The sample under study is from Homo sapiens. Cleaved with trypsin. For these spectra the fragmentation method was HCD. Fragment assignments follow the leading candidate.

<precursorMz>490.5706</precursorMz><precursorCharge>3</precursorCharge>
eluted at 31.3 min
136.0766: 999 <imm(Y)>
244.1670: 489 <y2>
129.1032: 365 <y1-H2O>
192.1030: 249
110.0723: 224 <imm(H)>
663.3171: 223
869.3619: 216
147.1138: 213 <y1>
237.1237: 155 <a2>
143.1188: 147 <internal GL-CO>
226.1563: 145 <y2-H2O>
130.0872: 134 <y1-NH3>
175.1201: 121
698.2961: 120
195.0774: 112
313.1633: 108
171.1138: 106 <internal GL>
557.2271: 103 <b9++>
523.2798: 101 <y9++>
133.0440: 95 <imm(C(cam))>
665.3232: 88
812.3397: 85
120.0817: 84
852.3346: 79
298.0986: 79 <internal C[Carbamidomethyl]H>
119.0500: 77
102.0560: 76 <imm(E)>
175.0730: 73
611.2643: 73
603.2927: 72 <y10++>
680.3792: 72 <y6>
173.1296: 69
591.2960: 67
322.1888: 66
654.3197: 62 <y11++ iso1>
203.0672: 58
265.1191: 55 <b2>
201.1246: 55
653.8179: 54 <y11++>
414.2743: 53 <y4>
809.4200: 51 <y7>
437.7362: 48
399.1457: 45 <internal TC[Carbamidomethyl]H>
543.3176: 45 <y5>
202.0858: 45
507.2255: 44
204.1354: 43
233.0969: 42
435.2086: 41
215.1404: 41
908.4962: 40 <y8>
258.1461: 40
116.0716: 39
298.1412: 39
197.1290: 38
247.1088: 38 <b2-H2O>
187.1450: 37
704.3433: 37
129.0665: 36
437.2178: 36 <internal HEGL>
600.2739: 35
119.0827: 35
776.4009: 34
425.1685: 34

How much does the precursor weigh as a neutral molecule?
It is 1468.690 Da, since (m/z − 1.00728) × 3 gives that value.

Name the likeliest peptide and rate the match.
YTC[Carbamidomethyl]HVQ[Deamidated]HEGLPK
P(correct): 99%

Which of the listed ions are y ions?
y1, y2, y4, y5, y6, y7, y8, y9, y10 and y11.

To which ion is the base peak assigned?
Assignment for m/z 136.0766: imm(Y), i.e. the immonium ion of tyrosine.

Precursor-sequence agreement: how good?
Computed m/z 490.5662, giving +8.9 ppm error.

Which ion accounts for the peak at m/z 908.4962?
The peak at m/z 908.4962 belongs to y8, i.e. the last 8 residues (VQHEGLPK), charge 1+.